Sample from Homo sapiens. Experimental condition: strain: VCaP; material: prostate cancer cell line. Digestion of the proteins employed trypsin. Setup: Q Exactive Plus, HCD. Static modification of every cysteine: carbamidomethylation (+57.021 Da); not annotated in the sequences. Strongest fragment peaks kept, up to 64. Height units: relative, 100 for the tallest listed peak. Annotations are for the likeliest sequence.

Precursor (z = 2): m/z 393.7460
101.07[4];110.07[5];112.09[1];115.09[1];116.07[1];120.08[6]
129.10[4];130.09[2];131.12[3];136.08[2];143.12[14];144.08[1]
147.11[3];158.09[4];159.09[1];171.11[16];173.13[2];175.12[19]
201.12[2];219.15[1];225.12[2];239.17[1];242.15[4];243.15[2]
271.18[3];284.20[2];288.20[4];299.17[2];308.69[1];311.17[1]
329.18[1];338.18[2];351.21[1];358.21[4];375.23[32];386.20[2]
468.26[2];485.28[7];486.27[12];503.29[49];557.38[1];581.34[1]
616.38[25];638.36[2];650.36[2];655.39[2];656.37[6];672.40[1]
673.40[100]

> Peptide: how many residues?
The peptide has 7 residues.

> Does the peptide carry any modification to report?
Nope.

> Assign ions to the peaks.
101.07 is immonium Q | 112.09 is immonium R-NH3 | 143.12 is a2 | 158.09 is y1-NH3 | 171.11 is b2 | 173.13 is SL-CO internal | 175.12 is y1 | 201.12 is SL internal | 242.15 is LQ internal | 243.15 is y4-H2O^2+ | 271.18 is y2-NH3 | 284.20 is b3 | 288.20 is y2 | 299.17 is GLQ internal | 308.69 is y5^2+ | 311.17 is LQS-H2O internal | 329.18 is LQS internal | 358.21 is y3-NH3 | 375.23 is y3 | 386.20 is GLQS internal | 485.28 is y4-H2O | 486.27 is y4-NH3 | 503.29 is y4 | 616.38 is y5 | 655.39 is y6-H2O | 656.37 is y6-NH3 | 673.40 is y6

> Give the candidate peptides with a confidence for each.
LGLQSLR
ID confidence: firm

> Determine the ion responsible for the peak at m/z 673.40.
m/z 673.40 is labelled y6, which refers to the last 6 residues (GLQSLR), charge 1+.

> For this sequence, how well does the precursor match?
Since the calculated m/z is 393.7452, the error works out to +1.9 ppm.

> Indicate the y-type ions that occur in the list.
y1, y2, y3, y4, y5 and y6.

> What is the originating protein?
ADP-ribosylation factor 4 (ARF4, P18085), residues 143 to 149.